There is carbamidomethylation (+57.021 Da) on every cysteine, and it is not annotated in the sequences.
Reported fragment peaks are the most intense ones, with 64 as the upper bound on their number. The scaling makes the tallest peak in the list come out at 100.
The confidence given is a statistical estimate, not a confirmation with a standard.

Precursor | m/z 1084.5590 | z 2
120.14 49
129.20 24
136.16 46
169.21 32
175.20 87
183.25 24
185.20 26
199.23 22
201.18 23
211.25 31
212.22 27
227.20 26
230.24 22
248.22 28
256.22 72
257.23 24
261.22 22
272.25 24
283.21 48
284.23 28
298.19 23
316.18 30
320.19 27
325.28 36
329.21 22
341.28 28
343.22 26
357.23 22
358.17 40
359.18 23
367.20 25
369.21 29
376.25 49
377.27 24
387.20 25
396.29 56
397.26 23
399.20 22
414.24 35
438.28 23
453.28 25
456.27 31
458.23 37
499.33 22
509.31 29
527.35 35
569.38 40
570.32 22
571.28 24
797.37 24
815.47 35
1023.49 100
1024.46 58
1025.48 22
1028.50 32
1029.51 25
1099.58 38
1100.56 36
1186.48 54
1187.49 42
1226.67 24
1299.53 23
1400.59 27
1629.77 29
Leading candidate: AALISALQTLYPECAIYDR 0.99
Calculated mass: 2167.0983 Da
Precursor mass error: +2.4 ppm
Matched intensity: 37%
Bonds covered: 11 of 18
Protein: Ribosomal RNA large subunit methyltransferase I (rlmI, Q8XD85)
Protein's organism: Escherichia coli
Stretches of unproven order: A1-L3, L7-Q8, P12-E13, C14-I16, Y17-D18
Fragment ions: 175.20 (y(1)), 453.28 (y(3)), 797.37 (y(6)), 1023.49 (y(8)), 1186.48 (y(9)), 1299.53 (y(10)), 1400.59 (y(11)), 256.22 (b(3)), 369.21 (b(4)), 456.27 (b(5)), 527.35 (b(6)), 272.25 (y(2)-H2O), 438.28 (b(5)-H2O), 509.31 (b(6)-H2O), 341.28 (a(4)), 499.33 (a(6)), 136.16 (Y immonium), 1024.46 (y(8) isotope), 1187.49 (y(9) isotope)

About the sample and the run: Organism(s): Escherichia coli. Experimental condition: material: cell pellet; medium: Mueller-Hinton II broth; time: overnight culture. The proteins were cleaved with trypsin. Spectra from Orbitrap Fusion Lumos, fragmentation method HCD. Low-resolution MS/MS; allow 0.5 m/z on fragment masses.